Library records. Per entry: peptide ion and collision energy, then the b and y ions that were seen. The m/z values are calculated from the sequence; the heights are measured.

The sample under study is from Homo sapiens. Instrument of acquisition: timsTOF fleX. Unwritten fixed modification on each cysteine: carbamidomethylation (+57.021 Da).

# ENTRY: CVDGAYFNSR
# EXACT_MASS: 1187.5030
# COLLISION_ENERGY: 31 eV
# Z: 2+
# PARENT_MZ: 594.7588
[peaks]
[432.155,2075] [b4]
[686.326,3396] [y5]
[814.384,2514] [y7]
[929.411,9999] [y8]
[1028.480,4843] [y9]
$$$$

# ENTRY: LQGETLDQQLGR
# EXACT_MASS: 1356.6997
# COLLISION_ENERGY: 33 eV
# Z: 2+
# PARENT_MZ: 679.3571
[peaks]
[716.369,5688] [y6]
[829.453,2477] [y7]
[885.431,4770] [b8]
[930.500,2934] [y8]
[1013.490,5502] [b9]
[1059.543,4404] [y9]
[1116.564,9999] [y10]
[1126.574,6513] [b10]
[1244.623,5869] [y11]
$$$$

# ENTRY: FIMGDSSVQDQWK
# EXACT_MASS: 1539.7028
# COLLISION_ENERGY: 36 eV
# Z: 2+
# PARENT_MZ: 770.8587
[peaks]
[651.281,9999] [b6]
[803.405,4138] [y6]
[890.437,2241] [y7]
[965.440,4655] [b9]
[977.469,7240] [y8]
[1080.467,9999] [b10]
[1092.496,6035] [y9]
[1149.517,3964] [y10]
$$$$